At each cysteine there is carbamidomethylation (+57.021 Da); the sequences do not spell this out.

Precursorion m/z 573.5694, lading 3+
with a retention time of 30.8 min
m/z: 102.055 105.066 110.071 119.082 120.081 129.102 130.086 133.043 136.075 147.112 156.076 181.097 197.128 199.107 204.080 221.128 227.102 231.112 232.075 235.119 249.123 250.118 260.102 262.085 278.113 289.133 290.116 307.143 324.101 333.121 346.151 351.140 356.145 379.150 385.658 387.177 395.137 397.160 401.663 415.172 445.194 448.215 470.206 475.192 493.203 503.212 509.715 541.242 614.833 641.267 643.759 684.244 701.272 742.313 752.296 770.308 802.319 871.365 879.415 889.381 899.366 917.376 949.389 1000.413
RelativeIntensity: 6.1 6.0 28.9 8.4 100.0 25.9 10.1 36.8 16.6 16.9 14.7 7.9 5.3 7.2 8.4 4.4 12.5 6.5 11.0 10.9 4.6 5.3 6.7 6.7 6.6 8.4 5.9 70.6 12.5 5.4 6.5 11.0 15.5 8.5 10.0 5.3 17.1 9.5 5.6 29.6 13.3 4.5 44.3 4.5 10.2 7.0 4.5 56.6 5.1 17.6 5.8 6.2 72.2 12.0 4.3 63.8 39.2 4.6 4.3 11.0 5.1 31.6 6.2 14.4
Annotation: y1 147.11 | y2 307.14 | y3 470.21 | y4 541.24 | y5 701.27 | y5 2+ 351.14 | y6 802.32 | y6 2+ 401.66 | y7 949.39 | b2 278.11 | b3 415.17 | b5 641.27 | b6 770.31 | b6 2+ 385.66 | b7 917.38 | b8 2+ 509.72 | y1-H2O 129.10 | y1-NH3 130.09 | y2-H2O 289.13 | y2-NH3 290.12 | y5-NH3 684.24 | y10-H2O 2+ 643.76 | b2-H2O 260.10 | b3-H2O 397.16 | b6-H2O 752.30 | b7-H2O 899.37 | b8-H2O 1000.41 | a2 250.12 | a3 387.18 | a6 742.31 | a7 889.38 | internal PE-CO 199.11 | internal CA-CO 204.08 | internal FT-CO 221.13 | internal PE 227.10 | internal FT-H2O 231.11 | internal CA 232.08 | internal HP 235.12 | internal FT 249.12 | internal TC 262.09 | internal YC 324.10 | internal TCA 333.12 | internal PEE 356.15 | internal CAY 395.14 | internal HPEE 493.20 | internal PEEF 503.21 | immonium E 102.06 | immonium H 110.07 | immonium F 120.08 | immonium C(cam) 133.04 | immonium Y 136.08
Sequences that fit: {"SW(+3.99)HPEEFTCAYCK": "very likely, 90%"}
Modifications: oxidation to kynurenine on W2 | Chemical formula: C75H103N19O24S2 | Monoisotopic mass: 1717.6865 Da | Explained intensity: 91% | Bonds covered: 10 of 12 | Species: Homo sapiens | Measured neutral mass: 1717.686 Da

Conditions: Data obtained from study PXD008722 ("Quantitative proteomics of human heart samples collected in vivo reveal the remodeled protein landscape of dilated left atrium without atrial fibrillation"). The material is from Homo sapiens. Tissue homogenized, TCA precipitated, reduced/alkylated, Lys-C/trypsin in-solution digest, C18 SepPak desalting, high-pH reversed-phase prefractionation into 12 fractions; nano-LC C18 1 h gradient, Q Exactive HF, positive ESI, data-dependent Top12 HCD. Recorded for this sample: material: right atrium biopsy; clinical group: mitral valve regurgitation; fraction: 2. Enzymatic digestion was performed using trypsin. Fragmentation was carried out by HCD.